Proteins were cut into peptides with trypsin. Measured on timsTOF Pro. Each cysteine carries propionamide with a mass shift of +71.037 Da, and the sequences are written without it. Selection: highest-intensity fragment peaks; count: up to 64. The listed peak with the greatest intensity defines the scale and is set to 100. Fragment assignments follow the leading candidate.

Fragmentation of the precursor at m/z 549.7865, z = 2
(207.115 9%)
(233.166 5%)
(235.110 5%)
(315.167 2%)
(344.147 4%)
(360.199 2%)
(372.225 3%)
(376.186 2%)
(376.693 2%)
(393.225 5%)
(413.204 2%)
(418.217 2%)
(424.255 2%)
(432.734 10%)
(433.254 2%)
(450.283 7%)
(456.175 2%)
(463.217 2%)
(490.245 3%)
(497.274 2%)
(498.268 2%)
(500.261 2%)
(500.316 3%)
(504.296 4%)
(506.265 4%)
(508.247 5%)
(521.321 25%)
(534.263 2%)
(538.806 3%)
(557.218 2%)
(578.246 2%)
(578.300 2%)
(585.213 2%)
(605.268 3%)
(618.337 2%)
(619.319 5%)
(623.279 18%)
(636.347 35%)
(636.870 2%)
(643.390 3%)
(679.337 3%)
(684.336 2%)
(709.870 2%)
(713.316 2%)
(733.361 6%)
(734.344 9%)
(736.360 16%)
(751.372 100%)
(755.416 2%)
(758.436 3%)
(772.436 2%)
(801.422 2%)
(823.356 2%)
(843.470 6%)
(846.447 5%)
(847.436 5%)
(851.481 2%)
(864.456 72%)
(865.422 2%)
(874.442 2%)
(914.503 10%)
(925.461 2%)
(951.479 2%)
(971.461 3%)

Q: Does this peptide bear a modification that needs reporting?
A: No.

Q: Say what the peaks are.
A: [(450.283, "y3 +FRK"), (521.321, "y4 +A"), (636.347, "y5 +D"), (751.372, "y6 +D"), (376.186, "y6++"), (864.456, "y7 +L"), (432.734, "y7++"), (506.265, "y8++ +F"), (235.110, "b2 +SF"), (463.217, "b4 +LD"), (578.246, "b5 +D"), (433.254, "y3-NH3"), (504.296, "y4-NH3"), (618.337, "y5-H2O"), (619.319, "y5-NH3"), (733.361, "y6-H2O"), (734.344, "y6-NH3"), (846.447, "y7-H2O"), (847.436, "y7-NH3"), (207.115, "a2"), (344.147, "internal-LDD"), (490.245, "internal-DAFR")]

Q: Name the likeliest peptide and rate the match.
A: {"SFLDDAFRK": "99%"}